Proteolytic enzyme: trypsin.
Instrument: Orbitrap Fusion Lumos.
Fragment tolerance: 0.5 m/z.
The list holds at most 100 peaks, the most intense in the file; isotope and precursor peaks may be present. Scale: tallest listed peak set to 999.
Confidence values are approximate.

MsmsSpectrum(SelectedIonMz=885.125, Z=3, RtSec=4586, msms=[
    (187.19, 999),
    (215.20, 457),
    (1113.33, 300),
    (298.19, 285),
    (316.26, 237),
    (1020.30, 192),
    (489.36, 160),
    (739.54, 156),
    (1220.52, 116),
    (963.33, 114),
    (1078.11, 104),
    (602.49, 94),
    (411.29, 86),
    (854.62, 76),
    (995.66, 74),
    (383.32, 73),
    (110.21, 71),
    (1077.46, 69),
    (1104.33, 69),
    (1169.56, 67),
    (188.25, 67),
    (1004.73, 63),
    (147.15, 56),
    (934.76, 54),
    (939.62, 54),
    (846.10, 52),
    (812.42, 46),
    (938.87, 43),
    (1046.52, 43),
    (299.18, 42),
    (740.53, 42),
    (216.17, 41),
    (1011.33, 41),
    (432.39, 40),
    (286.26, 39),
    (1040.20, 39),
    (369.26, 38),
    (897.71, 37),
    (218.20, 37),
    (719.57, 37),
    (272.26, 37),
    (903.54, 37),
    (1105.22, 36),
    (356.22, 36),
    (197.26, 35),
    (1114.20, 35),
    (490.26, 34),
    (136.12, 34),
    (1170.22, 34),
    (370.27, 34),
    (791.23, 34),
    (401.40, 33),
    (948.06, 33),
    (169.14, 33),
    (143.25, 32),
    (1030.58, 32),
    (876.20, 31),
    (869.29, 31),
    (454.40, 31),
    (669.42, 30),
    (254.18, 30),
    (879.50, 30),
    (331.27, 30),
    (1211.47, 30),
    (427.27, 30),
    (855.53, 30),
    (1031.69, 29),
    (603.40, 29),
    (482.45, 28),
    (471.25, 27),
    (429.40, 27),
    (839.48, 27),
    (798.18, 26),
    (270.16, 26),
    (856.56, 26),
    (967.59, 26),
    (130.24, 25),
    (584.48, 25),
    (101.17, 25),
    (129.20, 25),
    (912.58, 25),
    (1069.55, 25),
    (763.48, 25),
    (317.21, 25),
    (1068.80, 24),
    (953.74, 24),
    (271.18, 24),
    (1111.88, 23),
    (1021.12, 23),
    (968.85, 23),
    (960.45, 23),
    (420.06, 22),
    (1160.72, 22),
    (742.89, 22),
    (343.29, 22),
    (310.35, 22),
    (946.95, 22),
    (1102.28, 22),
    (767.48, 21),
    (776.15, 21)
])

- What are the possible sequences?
  TLTIADNGVGMNRDEVIDHLGTIAK (99%)

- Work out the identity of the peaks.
  110.21: immonium H
129.20: y1-18
147.15: y1
187.19: a2
215.20: b2
218.20: y2
298.19: b3-18
316.26: b3
331.27: y3
411.29: b4-18
429.40: b4
432.39: y4
489.36: y5
490.26: y5 isotope
602.49: y6
603.40: y6 isotope
739.54: y7
740.53: y7 isotope
854.62: y8
855.53: y8 isotope
963.33: y18^2+
967.59: y9
1020.30: y19^2+
1113.33: y21^2+
1220.52: y23^2+

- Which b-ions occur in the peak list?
  b2, b3 and b4.